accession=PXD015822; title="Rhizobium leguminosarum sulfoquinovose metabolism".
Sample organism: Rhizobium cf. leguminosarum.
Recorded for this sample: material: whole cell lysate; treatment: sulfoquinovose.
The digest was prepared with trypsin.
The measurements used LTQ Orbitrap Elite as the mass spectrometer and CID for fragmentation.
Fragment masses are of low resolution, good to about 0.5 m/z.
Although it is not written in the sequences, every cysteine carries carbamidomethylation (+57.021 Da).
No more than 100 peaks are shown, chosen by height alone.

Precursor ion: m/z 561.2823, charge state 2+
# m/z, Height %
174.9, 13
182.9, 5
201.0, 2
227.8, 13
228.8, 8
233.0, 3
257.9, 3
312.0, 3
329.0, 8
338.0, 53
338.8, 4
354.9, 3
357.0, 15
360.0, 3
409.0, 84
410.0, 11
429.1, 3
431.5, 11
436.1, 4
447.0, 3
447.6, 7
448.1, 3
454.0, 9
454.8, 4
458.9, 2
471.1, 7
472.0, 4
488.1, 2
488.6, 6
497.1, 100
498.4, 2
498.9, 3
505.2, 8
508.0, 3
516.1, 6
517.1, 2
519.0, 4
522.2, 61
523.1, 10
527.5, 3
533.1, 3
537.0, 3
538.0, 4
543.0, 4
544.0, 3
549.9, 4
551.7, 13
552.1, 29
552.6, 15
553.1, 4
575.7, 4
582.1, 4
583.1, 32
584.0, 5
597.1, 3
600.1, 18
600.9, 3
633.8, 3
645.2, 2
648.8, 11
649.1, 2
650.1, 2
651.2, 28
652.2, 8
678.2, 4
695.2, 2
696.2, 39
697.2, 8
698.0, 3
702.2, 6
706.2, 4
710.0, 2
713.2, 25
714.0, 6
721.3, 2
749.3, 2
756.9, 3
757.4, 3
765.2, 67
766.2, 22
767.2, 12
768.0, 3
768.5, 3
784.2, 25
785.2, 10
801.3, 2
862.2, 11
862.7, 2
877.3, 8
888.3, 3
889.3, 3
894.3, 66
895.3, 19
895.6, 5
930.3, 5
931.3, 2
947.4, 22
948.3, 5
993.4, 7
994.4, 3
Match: GAVENEIAYR
Confidence: 0.99
Molecular formula: C48H76N14O17 | Theoretical neutral mass: 1120.5513 Da | Intensity explained: 74% | Bonds covered: 8 of 9 | Order taken from the database: G1-A2
Peaks accounted for:
497.1,y8 2+
409.0,y3
765.2,y6
894.3,y7
522.2,y4
338.0,y2
696.2,b7-NH3
583.1,b6-NH3
552.1,precursor-H2O 2+
651.2,y5
713.2,b7
784.2,b8
947.4,b9
895.3,y7 M+1
600.1,b6
357.0,b4
174.9,y1
227.8,b3
410.0,y3 M+1
785.2,b8 M+1
523.1,y4 M+1
454.0,b5-NH3
697.2,b7-NH3 M+1
652.2,y5 M+1
329.0,a4
877.3,y7-NH3
471.1,b5
993.4,y8
714.0,b7 M+1
948.3,b9 M+1
584.0,b6-NH3 M+1
930.3,b9-NH3
582.1,b6-H2O
994.4,y8 M+1
600.9,b6 M+1
931.3,b9-NH3 M+1
695.2,b7-H2O